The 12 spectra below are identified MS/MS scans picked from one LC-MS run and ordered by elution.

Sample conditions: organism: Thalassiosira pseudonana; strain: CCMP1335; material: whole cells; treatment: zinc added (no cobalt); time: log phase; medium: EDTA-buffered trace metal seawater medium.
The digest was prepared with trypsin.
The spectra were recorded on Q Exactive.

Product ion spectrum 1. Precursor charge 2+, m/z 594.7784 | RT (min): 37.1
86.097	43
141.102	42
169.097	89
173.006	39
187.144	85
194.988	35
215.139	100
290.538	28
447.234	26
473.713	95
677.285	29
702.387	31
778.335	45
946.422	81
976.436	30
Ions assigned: 215.14 a2; 473.71 y9^2; 169.10 int PA; 946.42 y9; 778.34 y7; 86.10 imm(L/I); 141.10 int PA-CO; 677.29 y6; 447.23 y4
Top hit: ELPATDDSNAR
Probability: 0.90
Lower-ranked matches: none in contention
Theoretical neutral mass: 1187.5418 Da
Precursor error: +0.3 ppm
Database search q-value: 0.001
Measured neutral mass: 1187.542 Da

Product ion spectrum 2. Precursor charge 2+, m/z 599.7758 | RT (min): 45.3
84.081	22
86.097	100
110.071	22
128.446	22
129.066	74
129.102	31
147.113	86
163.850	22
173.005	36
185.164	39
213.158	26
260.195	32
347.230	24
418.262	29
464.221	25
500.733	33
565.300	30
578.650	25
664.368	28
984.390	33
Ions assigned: 86.10 imm(L/I); 147.11 y1; 129.07 b2; 260.20 y2; 129.10 y1-H2O; 565.30 y5; 418.26 y4; 664.37 y6; 347.23 y3; 84.08 imm(K-NH3)
Top hit: AGSGDM[+15.9949]VM[+15.9949]ASIK
Probability: 0.99
Lower-ranked matches: none in contention
Theoretical neutral mass: 1197.5370 Da
Precursor error: +0.1 ppm
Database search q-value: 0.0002
Measured neutral mass: 1197.537 Da

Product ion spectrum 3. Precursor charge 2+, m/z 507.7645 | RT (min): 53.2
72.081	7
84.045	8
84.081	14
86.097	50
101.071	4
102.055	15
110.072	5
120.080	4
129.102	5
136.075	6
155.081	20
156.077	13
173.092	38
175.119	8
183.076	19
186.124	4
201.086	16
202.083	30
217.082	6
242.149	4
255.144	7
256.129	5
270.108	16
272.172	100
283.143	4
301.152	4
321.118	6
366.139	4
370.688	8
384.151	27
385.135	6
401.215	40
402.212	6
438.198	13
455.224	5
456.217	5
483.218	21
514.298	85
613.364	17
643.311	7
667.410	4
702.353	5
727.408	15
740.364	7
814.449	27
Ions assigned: 272.17 y2; 514.30 y4; 86.10 imm(L/I); 401.22 y3; 173.09 a2; 202.08 int SN; 814.45 y7; 384.15 b4-H2O; 483.22 b5-H2O; 183.08 b2-H2O; 613.36 y5; 270.11 b3-H2O; 201.09 b2; 102.06 a1; 727.41 y6; 175.12 y1; 84.05 imm(E-H2O); 72.08 imm(V); 255.14 y2-NH3; 385.14 b4-NH3; 301.15 int SNV
Top hit: EASNVLEPR
Probability: 0.99
Lower-ranked matches: none in contention
Theoretical neutral mass: 1013.5142 Da
Precursor error: +0.3 ppm
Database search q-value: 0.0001
Measured neutral mass: 1013.514 Da

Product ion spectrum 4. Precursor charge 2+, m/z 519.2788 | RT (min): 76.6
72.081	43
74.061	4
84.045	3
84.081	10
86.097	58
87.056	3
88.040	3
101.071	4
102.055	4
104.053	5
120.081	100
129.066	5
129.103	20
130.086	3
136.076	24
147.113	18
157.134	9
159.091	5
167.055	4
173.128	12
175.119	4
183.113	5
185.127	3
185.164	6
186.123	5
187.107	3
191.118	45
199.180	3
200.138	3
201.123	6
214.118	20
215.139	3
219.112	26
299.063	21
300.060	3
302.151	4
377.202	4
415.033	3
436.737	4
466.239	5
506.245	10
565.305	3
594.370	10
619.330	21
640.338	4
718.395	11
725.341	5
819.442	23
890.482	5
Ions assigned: 120.08 imm(F); 86.10 imm(L/I); 191.12 a2; 72.08 imm(V); 219.11 b2; 819.44 y7; 619.33 y5; 129.10 y1-H2O; 147.11 y1; 173.13 int TV-CO; 718.40 y6; 506.25 y4; 84.08 imm(K-NH3); 201.12 int TV; 183.11 int TV-H2O; 890.48 y8; 74.06 imm(T); 102.06 imm(E); 377.20 y3; 436.74 y8-H2O^2; 302.15 b3-H2O; 130.09 y1-NH3; 84.05 imm(E-H2O)
Top hit: FATVIETEK
Probability: 0.99
Lower-ranked matches: none in contention
Theoretical neutral mass: 1036.5441 Da
Precursor error: -1.0 ppm
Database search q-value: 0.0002
Measured neutral mass: 1036.543 Da

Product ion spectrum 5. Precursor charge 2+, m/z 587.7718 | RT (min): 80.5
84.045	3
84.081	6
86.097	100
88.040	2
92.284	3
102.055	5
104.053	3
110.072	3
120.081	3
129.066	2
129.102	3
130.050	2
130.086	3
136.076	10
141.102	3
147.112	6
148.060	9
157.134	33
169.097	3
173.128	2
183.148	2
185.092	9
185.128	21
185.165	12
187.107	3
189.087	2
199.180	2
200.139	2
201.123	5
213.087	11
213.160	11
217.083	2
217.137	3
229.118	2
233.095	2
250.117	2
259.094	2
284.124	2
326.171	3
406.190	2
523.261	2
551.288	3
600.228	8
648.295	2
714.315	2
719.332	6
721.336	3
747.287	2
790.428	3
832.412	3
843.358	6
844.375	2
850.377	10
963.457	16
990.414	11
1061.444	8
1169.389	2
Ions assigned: 86.10 imm(L/I); 157.13 a2; 185.13 b2; 990.41 y9; 148.06 y1; 600.23 y5; 1061.44 y10; 102.06 imm(E); 187.11 int SV; 84.05 imm(E-H2O); 169.10 int SV-H2O; 110.07 imm(H); 120.08 imm(F); 88.04 imm(D); 747.29 y6; 259.09 y2-H2O; 130.05 y1-H2O; 129.07 int AG
Top hit: IAGSVFHDAEE
Probability: 0.98
Lower-ranked matches: none in contention
Theoretical neutral mass: 1173.5302 Da
Precursor error: -1.0 ppm
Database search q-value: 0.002
Measured neutral mass: 1173.529 Da

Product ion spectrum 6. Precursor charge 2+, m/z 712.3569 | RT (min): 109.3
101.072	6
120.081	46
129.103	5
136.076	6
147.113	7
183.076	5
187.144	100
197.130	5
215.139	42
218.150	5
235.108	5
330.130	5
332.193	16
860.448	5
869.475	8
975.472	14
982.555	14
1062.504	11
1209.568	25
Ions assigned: 187.14 a2; 120.08 imm(F); 215.14 b2; 1209.57 y11; 332.19 y3; 975.47 y9; 1062.50 y10; 147.11 y1; 235.11 int FS; 860.45 y8; 129.10 y1-H2O; 218.15 y2; 197.13 b2-H2O
Top hit: TLFSDSDVNINAK
Probability: 0.99
Lower-ranked matches: none in contention
Theoretical neutral mass: 1422.6991 Da
Precursor error: +0.1 ppm
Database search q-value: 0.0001
Measured neutral mass: 1422.699 Da

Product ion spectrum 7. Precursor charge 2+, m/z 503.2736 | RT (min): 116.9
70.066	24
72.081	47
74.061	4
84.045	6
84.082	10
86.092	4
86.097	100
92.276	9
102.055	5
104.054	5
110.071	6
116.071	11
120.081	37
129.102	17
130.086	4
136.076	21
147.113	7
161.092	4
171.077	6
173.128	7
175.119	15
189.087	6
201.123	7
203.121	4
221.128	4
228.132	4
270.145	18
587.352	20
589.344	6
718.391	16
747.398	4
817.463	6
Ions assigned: 86.10 imm(L/I); 72.08 imm(V); 587.35 y5; 270.15 b3-H2O; 718.39 y6; 175.12 y1; 201.12 int TV; 173.13 int TV-CO; 189.09 b2; 84.05 imm(E-H2O); 817.46 y7; 171.08 b2-H2O; 104.05 imm(M); 102.06 imm(E); 161.09 a2; 74.06 imm(T)
Top hit: STVMGLIER
Probability: 0.98
Lower-ranked matches: none in contention
Theoretical neutral mass: 1004.5325 Da
Precursor error: +0.2 ppm
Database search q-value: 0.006
Measured neutral mass: 1004.533 Da

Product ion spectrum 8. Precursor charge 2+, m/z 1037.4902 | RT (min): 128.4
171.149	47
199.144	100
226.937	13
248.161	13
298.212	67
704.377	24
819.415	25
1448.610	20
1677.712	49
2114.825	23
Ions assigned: 199.14 b2; 298.21 b3; 1677.71 y15; 171.15 a2; 819.42 y7; 704.38 y6; 248.16 y2
Top hit: VVVVDNDDEGNVDLDDLTK
Probability: 0.90
Lower-ranked matches: none in contention
Theoretical neutral mass: 2072.9750 Da
Precursor error: -4.4 ppm
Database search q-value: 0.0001
Measured neutral mass: 2072.966 Da

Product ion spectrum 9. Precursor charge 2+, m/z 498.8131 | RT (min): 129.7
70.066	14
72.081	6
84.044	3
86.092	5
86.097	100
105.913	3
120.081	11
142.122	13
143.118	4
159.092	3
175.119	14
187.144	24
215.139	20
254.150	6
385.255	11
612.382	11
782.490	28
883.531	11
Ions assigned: 86.10 imm(L/I); 782.49 y7; 187.14 a2; 215.14 b2; 70.07 imm(P); 175.12 y1; 883.53 y8; 385.26 y3; 254.15 b3-H2O
Top hit: ITGLNLPIR
Probability: 0.99
Lower-ranked matches: none in contention
Theoretical neutral mass: 995.6128 Da
Precursor error: -1.1 ppm
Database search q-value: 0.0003
Measured neutral mass: 995.612 Da

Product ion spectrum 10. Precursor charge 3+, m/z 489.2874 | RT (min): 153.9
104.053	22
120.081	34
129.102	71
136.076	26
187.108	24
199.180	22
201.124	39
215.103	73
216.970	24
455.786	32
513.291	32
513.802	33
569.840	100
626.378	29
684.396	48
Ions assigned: 569.84 y10^2; 215.10 b2; 455.79 y8^2; 513.29 y9^2; 626.38 y11^2; 187.11 a2
Top hit: VDILDQALLRPGR
Probability: 0.90
Lower-ranked matches: none in contention
Theoretical neutral mass: 1464.8413 Da
Precursor error: -0.6 ppm
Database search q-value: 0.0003
Measured neutral mass: 1464.840 Da

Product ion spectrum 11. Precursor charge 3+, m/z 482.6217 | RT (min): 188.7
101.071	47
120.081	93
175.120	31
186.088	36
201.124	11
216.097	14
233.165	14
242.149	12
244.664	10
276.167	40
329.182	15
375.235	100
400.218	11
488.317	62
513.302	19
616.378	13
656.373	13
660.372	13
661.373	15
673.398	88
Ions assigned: 375.24 y3; 120.08 imm(F); 673.40 y6; 488.32 y4; 101.07 imm(Q); 276.17 y2; 186.09 int GQ; 175.12 y1; 513.30 b5; 329.18 b3; 216.10 int SQ; 656.37 y6-NH3; 616.38 y5; 660.37 b6; 242.15 int QL; 201.12 b2; 400.22 int SQLA; 244.66 y4^2
Top hit: ISQLAFLGQIVTR
Probability: 0.99
Lower-ranked matches: none in contention
Theoretical neutral mass: 1444.8402 Da
Precursor error: +2.1 ppm
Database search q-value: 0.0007
Measured neutral mass: 1444.843 Da

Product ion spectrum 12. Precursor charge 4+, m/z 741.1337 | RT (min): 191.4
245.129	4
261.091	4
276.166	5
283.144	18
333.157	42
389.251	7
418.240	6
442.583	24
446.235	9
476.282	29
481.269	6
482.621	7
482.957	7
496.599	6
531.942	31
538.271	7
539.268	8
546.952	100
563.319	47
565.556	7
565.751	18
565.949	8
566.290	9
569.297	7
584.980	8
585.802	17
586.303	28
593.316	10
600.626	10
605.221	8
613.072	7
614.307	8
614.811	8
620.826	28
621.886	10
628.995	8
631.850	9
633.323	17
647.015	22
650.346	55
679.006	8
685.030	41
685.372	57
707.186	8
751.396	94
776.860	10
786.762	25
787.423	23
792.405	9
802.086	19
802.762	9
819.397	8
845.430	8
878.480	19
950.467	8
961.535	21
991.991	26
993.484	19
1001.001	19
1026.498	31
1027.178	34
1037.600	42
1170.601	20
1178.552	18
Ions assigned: 751.40 y7; 650.35 y6; 563.32 y5; 333.16 b3; 476.28 y4; 991.99 b18-H2O^2; 961.54 y9; 1001.00 b18^2; 1178.55 b10; 633.32 y6-NH3; 446.24 b4; 605.22 int PYNDD; 950.47 b17^2; 389.25 y3; 481.27 y9^2; 276.17 y2
Top hit: ANFIKPYNDDPFVGHLATPITSSSLTR
Probability: 0.90
Lower-ranked matches: none in contention
Theoretical neutral mass: 2960.5032 Da
Precursor error: +0.8 ppm
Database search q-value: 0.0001
Measured neutral mass: 2960.506 Da